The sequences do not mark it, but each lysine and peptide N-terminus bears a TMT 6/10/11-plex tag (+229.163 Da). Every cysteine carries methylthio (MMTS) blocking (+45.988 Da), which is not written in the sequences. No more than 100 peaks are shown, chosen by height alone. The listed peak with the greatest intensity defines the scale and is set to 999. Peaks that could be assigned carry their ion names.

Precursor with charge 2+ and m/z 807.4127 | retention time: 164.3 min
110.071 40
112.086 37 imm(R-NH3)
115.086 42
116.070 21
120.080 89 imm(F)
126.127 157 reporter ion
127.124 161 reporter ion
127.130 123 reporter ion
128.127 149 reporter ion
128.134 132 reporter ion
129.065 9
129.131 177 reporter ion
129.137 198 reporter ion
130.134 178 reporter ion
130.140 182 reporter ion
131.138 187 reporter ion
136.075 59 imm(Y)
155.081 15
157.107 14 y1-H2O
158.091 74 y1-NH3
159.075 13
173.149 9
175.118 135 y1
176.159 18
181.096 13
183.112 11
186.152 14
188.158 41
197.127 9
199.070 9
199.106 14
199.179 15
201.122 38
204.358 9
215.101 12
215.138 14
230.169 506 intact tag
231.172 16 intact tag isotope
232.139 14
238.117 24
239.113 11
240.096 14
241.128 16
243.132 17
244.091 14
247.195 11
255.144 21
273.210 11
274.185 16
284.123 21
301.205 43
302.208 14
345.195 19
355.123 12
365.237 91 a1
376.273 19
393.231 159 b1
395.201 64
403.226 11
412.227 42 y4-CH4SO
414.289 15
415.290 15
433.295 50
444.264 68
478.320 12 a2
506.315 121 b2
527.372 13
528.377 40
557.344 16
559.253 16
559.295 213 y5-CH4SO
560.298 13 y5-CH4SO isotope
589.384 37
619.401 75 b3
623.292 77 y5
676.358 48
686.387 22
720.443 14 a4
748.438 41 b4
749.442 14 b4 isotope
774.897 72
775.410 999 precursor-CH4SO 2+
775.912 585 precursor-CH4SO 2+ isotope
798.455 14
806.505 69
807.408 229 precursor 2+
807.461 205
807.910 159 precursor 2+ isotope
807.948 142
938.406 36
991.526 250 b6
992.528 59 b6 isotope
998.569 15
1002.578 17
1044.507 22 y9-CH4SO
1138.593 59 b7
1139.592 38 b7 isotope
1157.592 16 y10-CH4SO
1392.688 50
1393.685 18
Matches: {"YLLEQDFPGM[Oxidation]R": "99%"}
Modifications: oxidation on M10
Share of listed intensity explained: 77%
Bond coverage: 7 of 10
Observed mass: 1612.811 Da
Stretches of unproven order: Q5-D6, P8-M10

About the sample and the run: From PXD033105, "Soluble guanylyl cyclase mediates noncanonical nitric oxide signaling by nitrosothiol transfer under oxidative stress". The study covers Mus musculus and Rattus norvegicus. enzyme=trypsin. Run on Q Exactive HF.